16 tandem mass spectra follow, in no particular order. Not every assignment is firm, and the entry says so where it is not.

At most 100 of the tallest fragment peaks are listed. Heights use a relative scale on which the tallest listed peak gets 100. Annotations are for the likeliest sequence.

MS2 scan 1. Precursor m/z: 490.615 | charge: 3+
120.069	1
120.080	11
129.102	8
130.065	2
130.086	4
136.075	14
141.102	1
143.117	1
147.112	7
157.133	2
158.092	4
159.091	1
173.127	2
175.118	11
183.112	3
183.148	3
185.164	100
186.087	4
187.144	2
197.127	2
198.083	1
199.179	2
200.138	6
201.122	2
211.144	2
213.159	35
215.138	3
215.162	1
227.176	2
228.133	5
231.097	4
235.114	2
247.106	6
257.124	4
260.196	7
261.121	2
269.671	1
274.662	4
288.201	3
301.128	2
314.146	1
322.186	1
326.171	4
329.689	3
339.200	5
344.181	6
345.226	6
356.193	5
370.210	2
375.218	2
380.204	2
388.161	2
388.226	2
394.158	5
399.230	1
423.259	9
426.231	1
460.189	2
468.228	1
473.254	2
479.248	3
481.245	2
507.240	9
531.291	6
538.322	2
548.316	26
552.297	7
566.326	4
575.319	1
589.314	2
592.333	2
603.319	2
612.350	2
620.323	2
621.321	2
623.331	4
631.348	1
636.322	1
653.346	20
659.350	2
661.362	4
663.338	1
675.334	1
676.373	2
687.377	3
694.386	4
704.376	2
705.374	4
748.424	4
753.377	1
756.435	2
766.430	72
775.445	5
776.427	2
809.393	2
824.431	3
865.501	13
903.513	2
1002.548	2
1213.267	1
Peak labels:
136.075,immonium Y
158.092,y1-NH3+
175.118,y1+
200.138,a2+
228.133,b2+
274.662,y4++
288.201,y2+
356.193,b3+
388.226,y6++
531.291,y4-NH3+
548.316,y4+
566.326,b5+
659.350,y5-NH3+
676.373,y5+
694.386,b6+
775.445,y6+
776.427,b7-NH3+
Suggested sequence: NLQPLQVQPYLR isolated at M+1
How sure: 99%

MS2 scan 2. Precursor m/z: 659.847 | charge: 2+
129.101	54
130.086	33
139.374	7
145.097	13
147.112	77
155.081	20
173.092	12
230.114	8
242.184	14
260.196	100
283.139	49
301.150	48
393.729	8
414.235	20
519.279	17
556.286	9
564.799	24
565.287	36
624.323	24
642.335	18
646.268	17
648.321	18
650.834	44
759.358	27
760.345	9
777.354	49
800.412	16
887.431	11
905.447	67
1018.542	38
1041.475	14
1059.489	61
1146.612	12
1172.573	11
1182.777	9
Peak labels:
129.101,y1-H2O+
130.086,y1-NH3+
145.097,a2+
147.112,y1+
155.081,b2-H2O+
173.092,b2+
230.114,internal-TQ
242.184,y2-H2O+
260.196,y2+
283.139,b3-H2O+
301.150,b3+
414.235,b4+
519.279,y5+
564.799,y10-H2O++
565.287,y10-NH3++
624.323,y11++
648.321,y6+
650.834,prec-H2O++
759.358,y7-H2O+
760.345,y7-NH3+
777.354,y7+
800.412,b7+
887.431,y8-H2O+
905.447,y8+
1018.542,y9+
1041.475,b10-H2O+
1059.489,b10+
1146.612,y10+
1172.573,b11+
Suggested sequence: ATQLKEEGSDIK
How sure: 99%
Specificity: one end was not made by the enzyme

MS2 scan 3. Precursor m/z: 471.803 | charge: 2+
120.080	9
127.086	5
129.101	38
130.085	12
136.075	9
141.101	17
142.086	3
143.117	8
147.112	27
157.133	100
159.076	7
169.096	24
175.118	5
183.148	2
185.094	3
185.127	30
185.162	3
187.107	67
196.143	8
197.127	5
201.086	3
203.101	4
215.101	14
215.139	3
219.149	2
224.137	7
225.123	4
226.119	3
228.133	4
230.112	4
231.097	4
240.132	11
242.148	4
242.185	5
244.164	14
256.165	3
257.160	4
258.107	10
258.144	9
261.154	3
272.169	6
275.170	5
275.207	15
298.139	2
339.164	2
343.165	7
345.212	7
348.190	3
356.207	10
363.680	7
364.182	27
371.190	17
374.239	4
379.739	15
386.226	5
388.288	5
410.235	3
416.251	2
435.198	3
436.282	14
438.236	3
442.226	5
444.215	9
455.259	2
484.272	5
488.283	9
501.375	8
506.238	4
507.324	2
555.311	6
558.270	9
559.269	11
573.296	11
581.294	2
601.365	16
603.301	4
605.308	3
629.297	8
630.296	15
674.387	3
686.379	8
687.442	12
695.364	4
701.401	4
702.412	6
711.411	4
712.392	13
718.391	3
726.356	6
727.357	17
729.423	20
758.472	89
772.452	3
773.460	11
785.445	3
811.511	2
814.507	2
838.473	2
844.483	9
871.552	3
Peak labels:
129.101,y1-H2O+
130.085,y1-NH3+
147.112,y1+
157.133,a2+
185.127,b2+
256.165,b3+
275.207,y2+
371.190,internal-IAE(cam)
379.739,y6++
388.288,y3+
436.282,y7++
442.226,b4+
484.272,internal-IAE(cam)L
501.375,y4+
555.311,b5+
687.442,y5+
758.472,y6+
871.552,y7+
Suggested sequence: AIAE(cam)LIKK
How sure: 45%
Runners-up: AIAE(cam)LLKK (prob. 45%)

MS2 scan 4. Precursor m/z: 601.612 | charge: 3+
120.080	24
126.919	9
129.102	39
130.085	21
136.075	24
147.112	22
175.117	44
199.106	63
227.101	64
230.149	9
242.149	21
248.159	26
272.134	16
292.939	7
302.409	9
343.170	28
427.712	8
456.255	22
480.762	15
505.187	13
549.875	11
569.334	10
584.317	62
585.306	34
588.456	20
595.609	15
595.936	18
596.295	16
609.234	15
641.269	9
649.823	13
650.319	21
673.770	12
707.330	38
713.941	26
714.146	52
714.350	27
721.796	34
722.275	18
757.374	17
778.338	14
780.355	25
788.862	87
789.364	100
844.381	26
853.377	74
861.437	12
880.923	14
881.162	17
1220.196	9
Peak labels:
129.102,y1-H2O+
130.085,y1-NH3+
136.075,immonium Y
147.112,y1+
199.106,a2+
227.101,b2+
230.149,y2-H2O+
242.149,internal-QI
248.159,y2+
456.255,y7++
505.187,b4+
585.306,y9++
595.609,prec-H2O+++
595.936,prec-NH3+++
649.823,y10++
707.330,y11++
721.796,b11++
778.338,b12++
780.355,y12-NH3++
788.862,y12++
789.364,y12++ isotope
844.381,y13-H2O++
853.377,y13++
Suggested sequence: PEYDEEEHREQITK
How sure: 99%
Specificity: one end was not made by the enzyme

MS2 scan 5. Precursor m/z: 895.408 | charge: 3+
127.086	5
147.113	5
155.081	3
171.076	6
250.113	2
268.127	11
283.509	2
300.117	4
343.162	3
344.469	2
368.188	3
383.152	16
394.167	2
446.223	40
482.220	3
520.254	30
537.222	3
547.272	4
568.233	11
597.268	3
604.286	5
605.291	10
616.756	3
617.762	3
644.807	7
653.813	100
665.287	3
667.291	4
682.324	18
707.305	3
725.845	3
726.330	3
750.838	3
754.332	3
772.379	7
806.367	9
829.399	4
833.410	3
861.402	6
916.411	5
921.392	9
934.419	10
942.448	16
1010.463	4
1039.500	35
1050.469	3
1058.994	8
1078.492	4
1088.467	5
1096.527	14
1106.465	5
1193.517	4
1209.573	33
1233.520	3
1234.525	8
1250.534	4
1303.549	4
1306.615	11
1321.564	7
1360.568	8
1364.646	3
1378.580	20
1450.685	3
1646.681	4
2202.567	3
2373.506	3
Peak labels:
127.086,internal-GP-CO
147.113,y1+
155.081,internal-GP
171.076,internal-P(ox)G
268.127,internal-P(ox)GP
300.117,internal-P(ox)GE
343.162,internal-AGTP(ox)
383.152,internal-P(ox)GPD
446.223,y4+
482.220,internal-PP(ox)GVD
520.254,y11++
547.272,y5+
568.233,b7+
604.286,y6+
605.291,y13++
644.807,y14-H2O++
653.813,y14++
665.287,b8+
682.324,y15++
725.845,y16++
772.379,y8+
829.399,y9+
916.411,b11-H2O+
934.419,b11+
942.448,y10+
1010.463,y22++
1039.500,y11+
1050.469,y23-NH3++
1058.994,y23++
1078.492,y24-H2O++
1088.467,b13-H2O+
1096.527,y12+
1106.465,b13+
1193.517,y26++
1209.573,y13+
1234.525,b14+
1303.549,b15-H2O+
1306.615,y14+
1321.564,b15+
1360.568,b16-H2O+
1378.580,b16+
1450.685,y16+
Suggested sequence: GAP(ox)GPDGPP(ox)GVDGQSGPP(ox)GPP(ox)GPAGTP(ox)GEK
How sure: 65%

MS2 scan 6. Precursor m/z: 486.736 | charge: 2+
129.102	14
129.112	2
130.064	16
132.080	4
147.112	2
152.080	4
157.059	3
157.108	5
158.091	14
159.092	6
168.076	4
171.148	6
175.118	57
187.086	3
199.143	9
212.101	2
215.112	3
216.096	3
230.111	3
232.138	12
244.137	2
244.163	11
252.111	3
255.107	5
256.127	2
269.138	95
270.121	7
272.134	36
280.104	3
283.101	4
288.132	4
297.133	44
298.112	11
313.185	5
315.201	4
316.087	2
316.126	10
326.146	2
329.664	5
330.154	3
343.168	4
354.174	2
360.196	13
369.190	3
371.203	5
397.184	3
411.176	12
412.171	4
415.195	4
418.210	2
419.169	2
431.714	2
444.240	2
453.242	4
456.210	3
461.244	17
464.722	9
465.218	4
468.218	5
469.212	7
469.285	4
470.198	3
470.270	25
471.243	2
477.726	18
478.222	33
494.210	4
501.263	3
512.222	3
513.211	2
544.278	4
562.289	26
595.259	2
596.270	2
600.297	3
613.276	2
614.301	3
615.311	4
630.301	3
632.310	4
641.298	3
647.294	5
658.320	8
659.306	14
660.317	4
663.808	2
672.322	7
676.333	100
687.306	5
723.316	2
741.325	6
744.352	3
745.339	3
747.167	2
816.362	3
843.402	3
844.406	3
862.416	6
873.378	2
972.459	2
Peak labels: none
Suggested sequence: unidentified

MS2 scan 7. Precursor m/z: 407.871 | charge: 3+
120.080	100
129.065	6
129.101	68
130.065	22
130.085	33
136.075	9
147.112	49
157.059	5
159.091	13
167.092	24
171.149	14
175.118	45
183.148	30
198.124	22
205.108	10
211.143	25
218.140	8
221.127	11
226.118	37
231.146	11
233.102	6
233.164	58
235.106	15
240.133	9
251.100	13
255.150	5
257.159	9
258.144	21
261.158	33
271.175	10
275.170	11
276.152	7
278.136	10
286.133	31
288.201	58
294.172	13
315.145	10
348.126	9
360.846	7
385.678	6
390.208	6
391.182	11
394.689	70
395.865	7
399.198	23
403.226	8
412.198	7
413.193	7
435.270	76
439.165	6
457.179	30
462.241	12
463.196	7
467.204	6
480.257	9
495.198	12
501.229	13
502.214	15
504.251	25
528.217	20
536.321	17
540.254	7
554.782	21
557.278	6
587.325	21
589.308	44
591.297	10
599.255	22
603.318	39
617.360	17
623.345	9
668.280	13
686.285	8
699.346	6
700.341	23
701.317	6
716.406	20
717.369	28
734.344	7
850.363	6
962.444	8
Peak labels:
120.080,immonium F
175.118,y1+
218.140,y3++
235.106,a2+
271.175,y2-NH3+
288.201,y2+
413.193,internal-FH(cam)A
435.270,y3+
439.165,b3-H2O+
457.179,b3+
480.257,y8++
528.217,b4+
536.321,y4+
599.255,b5+
623.345,y5+
668.280,b6-H2O+
686.285,b6+
Suggested sequence: DFH(cam)AASTFIR
How sure: 65%
Runners-up: D(cam)FHAASTFIR (prob. 10%)

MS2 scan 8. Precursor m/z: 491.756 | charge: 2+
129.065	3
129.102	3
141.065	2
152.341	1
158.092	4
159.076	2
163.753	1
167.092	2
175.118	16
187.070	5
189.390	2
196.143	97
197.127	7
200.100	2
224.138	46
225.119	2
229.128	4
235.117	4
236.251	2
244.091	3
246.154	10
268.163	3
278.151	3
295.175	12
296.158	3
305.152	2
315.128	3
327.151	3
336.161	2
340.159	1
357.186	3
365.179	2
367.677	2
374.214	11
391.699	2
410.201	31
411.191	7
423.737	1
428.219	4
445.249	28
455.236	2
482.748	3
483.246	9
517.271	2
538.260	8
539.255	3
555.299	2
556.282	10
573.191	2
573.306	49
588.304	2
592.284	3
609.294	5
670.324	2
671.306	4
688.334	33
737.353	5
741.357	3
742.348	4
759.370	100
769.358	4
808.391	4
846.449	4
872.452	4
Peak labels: none
Suggested sequence: no confident match

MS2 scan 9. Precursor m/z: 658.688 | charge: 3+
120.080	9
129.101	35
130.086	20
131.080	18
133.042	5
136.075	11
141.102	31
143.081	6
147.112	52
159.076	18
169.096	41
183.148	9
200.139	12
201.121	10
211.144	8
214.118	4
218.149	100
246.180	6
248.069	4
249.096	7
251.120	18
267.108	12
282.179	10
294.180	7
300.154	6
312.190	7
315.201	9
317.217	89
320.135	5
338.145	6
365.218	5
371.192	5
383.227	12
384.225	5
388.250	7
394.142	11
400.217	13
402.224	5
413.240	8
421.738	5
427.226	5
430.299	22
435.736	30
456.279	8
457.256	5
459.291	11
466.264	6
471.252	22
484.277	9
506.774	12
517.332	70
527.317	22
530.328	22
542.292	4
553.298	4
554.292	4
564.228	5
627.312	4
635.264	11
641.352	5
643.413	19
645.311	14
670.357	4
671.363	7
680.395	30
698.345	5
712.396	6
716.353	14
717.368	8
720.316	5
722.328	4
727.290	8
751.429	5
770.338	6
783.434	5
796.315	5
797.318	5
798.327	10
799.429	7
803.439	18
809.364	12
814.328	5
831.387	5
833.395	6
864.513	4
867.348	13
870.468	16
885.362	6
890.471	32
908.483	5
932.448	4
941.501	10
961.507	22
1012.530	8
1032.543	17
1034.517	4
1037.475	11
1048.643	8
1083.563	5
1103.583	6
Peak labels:
129.101,y1-H2O+
130.086,y1-NH3+
131.080,a2+
133.042,immonium C(cam)
147.112,y1+
159.076,b2+
214.118,internal-AAA
246.180,y2+
300.154,internal-AID
317.217,y3+
388.250,y4+
400.217,b8++
402.224,y8++
427.226,b9-NH3++
435.736,b9++
459.291,y5+
471.252,b10++
506.774,b11++
530.328,y6+
542.292,b12++
554.292,b6-H2O+
643.413,y7+
671.363,b7+
799.429,b8+
803.439,y8+
870.468,b9+
890.471,y9+
941.501,b10+
961.507,y10+
1012.530,b11+
1032.543,y11+
1083.563,b12+
1103.583,y12+
Suggested sequence: SAIDKGVQAAAASC(cam)LAAAAVK isolated at M+1
How sure: 99%

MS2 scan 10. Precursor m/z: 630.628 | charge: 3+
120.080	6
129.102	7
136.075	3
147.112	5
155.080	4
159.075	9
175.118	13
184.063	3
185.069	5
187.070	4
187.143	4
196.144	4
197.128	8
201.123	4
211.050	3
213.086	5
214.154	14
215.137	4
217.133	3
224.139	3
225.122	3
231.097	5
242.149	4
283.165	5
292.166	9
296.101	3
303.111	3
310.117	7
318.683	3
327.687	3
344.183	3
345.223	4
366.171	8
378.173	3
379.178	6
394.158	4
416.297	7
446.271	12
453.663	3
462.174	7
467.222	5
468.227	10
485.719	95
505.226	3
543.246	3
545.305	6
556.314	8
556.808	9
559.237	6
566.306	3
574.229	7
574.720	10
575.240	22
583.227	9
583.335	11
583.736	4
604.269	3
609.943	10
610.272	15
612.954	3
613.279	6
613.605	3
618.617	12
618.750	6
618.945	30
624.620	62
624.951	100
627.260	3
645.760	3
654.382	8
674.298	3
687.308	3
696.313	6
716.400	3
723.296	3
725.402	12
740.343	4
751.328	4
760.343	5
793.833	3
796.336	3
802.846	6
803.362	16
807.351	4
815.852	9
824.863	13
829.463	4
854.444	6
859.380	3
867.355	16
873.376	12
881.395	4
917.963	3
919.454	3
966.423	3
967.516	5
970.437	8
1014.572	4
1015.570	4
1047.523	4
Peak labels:
175.118,y1+
214.154,a2+
224.139,b2-H2O+
225.122,b2-NH3+
242.149,b2+
283.165,y5-H2O++
292.166,y5++
318.683,y6-H2O++
327.687,y6++
345.223,y3+
446.271,y4+
566.306,y5-NH3+
583.335,y5+
624.620,prec-H2O+++
624.951,prec-NH3+++
687.308,y13-H2O++
696.313,y13++
725.402,y7+
751.328,y14-H2O++
760.343,y14++
815.852,y15-H2O++
824.863,y15++
854.444,y8+
881.395,y16++
Suggested sequence: QIEQGEAELEAAHTVAR and a calcium ion in place of two protons (+37.947 Da), position not fixed by the fragments
How sure: 90%

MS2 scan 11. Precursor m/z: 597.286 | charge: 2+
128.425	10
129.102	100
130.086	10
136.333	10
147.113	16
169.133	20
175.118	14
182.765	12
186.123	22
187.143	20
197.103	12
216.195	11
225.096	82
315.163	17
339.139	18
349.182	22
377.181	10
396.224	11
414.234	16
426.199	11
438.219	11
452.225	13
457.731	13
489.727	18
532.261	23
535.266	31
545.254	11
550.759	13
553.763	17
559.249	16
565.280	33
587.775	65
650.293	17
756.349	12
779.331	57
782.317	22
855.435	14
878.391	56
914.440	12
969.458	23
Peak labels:
175.118,y1+
315.163,b3+
349.182,y3+
396.224,b4-H2O+
414.234,b4+
532.261,y9++
535.266,y4+
587.775,prec-H2O++
650.293,y5+
779.331,y6+
878.391,y7+
Suggested sequence: EGKVEDWSSR isolated at M+1
How sure: 99%

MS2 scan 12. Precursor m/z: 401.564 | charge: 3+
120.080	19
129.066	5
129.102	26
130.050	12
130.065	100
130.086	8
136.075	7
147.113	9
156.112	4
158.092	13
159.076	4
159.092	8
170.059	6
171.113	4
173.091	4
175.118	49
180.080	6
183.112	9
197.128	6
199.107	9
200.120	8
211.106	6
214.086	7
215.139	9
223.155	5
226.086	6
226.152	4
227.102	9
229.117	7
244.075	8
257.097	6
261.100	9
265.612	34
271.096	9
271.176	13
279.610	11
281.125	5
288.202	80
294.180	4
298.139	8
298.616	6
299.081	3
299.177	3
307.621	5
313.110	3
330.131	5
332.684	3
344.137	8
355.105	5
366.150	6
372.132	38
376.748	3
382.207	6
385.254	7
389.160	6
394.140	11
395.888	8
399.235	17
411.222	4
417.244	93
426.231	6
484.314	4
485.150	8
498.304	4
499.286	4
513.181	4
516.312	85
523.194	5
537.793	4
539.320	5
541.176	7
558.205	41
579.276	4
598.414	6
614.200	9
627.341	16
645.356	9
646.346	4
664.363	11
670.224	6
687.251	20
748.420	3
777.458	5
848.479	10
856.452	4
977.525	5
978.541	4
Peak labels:
120.080,immonium F
129.102,y1-H2O+
130.086,y1-NH3+
147.113,y1+
226.152,b2+
294.180,y2+
332.684,y6++
395.888,prec-NH3+++
426.231,b4+
537.793,y10++
539.320,b5+
646.346,y6-H2O+
664.363,y6+
777.458,y7+
848.479,y8+
977.525,y9+
Suggested sequence: KPEALLT(-h2o)SSFK
How sure: 15%
Runners-up: KPEALLTS(-h2o)SFK (prob. 10%); KPEALLTSS(-h2o)FK (prob. 10%)

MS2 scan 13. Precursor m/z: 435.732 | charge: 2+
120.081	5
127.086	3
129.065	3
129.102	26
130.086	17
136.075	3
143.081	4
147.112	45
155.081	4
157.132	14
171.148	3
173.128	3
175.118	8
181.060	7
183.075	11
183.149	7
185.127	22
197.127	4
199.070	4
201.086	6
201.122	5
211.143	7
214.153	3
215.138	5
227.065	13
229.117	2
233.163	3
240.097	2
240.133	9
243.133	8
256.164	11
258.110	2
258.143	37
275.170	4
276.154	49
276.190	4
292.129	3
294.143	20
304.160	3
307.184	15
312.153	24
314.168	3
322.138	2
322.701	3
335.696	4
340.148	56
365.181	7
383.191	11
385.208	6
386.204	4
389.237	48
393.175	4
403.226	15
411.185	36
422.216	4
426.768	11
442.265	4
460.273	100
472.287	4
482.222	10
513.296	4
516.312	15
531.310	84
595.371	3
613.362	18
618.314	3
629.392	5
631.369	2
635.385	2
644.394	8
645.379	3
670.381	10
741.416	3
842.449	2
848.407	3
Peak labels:
129.102,y1-H2O+
130.086,y1-NH3+
143.081,internal-AA
147.112,y1+
157.132,internal-LA-CO
185.127,internal-LA
199.070,a2+
215.138,internal-LE-CO
227.065,b2+
243.133,internal-LE
256.164,internal-LAA
258.143,y2-H2O+
276.154,y2+
312.153,a3+
314.168,internal-ALE
322.138,b3-H2O+
322.701,y6++
340.148,b3+
383.191,a4+
385.208,internal-AALE
389.237,y3+
393.175,b4-H2O+
411.185,b4+
442.265,y4-H2O+
460.273,y4+
482.222,b5+
513.296,y5-H2O+
531.310,y5+
644.394,y6+
741.416,y7+
Suggested sequence: ED(-h2o)LAALEK
How sure: 65%
Runners-up: E(-h2o)DLAALEK (prob. 25%)

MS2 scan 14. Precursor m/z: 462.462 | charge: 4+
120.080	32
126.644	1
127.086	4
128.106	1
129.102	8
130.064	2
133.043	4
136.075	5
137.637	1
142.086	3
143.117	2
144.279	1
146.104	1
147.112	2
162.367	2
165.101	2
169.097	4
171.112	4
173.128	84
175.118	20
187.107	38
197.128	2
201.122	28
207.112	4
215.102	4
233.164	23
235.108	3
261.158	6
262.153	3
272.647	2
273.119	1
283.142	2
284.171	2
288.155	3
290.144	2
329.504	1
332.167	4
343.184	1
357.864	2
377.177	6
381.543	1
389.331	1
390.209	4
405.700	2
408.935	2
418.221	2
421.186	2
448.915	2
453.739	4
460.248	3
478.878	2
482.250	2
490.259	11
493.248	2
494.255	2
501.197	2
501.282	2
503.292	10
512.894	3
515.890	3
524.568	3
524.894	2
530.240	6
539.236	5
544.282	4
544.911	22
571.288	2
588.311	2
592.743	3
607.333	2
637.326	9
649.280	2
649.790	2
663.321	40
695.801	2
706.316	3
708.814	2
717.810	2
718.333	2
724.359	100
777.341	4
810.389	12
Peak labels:
175.118,y1+
187.107,a2+
215.102,b2+
273.119,y2-NH3+
290.144,y2+
408.935,y14++++
460.248,y4+
478.878,y12+++
544.911,y14+++
588.311,y5+
592.743,y10++
649.280,y11++
708.814,y12-H2O++
717.810,y12++
Suggested sequence: DVPTHLAEETQQGLDR and a calcium ion in place of two protons (+37.947 Da), position not fixed by the fragments
How sure: 70%

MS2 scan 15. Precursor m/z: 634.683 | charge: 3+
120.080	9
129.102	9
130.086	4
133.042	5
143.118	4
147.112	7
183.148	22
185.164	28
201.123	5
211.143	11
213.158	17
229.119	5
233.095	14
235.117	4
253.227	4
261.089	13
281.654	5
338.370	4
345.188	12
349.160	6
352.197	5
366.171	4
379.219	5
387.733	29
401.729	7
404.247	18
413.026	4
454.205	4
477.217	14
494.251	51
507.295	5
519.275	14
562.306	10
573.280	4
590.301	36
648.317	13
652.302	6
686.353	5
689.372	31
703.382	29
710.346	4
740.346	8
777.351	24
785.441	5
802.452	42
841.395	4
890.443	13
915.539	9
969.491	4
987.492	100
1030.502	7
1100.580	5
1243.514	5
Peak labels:
129.102,y1-H2O+
130.086,y1-NH3+
147.112,y1+
183.148,internal-IP-CO
185.164,a2+
201.123,internal-VT
211.143,internal-IP
213.158,b2+
235.117,internal-PH
345.188,b6++
349.160,internal-PHN
401.729,b7++
404.247,y4+
477.217,internal-PHNQ
494.251,y9++
519.275,y5+
590.301,internal-PHNQI
648.317,y6+
689.372,b6+
703.382,internal-PHNQII
777.351,y7+
802.452,b7+
890.443,y8+
915.539,b8+
969.491,y9-H2O+
987.492,y9+
1100.580,y10+
Suggested sequence: LVPHNQIIPIEEN(deam)GVTK
How sure: 99%

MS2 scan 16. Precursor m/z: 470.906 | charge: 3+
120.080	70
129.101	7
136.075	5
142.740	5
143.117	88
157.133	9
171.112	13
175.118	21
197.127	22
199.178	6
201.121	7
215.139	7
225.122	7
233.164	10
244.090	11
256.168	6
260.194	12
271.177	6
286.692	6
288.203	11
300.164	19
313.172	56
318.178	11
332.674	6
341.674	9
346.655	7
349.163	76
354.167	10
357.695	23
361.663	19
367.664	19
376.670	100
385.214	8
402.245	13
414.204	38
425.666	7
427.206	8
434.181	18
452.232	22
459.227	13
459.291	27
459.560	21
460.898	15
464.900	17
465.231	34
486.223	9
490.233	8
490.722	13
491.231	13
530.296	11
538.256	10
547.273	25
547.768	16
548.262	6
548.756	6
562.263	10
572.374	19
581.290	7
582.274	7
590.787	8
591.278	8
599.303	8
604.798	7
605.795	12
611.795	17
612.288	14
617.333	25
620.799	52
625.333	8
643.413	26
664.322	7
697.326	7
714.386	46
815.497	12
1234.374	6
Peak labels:
120.080,immonium F
143.117,a2+
171.112,b2+
175.118,y1+
271.177,y2-NH3+
288.203,y2+
300.164,y5-H2O++
318.178,b3+
357.695,y6++
385.214,y3-NH3+
402.245,y3+
414.204,y10+++
425.666,y7-NH3++
434.181,y7++
464.900,prec-H2O+++
465.231,prec-NH3+++
490.722,y8++
530.296,y4+
538.256,y9-H2O++
547.273,y9++
611.795,y10-H2O++
612.288,y10-NH3++
617.333,y5+
620.799,y10++
697.326,b6+
714.386,y6+
Suggested sequence: GLFIIDPSQNLR plus a calcium ion in place of two protons (+37.947 Da), site not determined
How sure: 90%

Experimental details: Biological source: Caenorhabditis elegans. Experimental condition: material: embryos; treatment: heat stress (26 °C); extract: GFP-Trap immunoprecipitation. The digestion used trypsin. Instrument: Orbitrap Exploris 480 (fragmentation by HCD).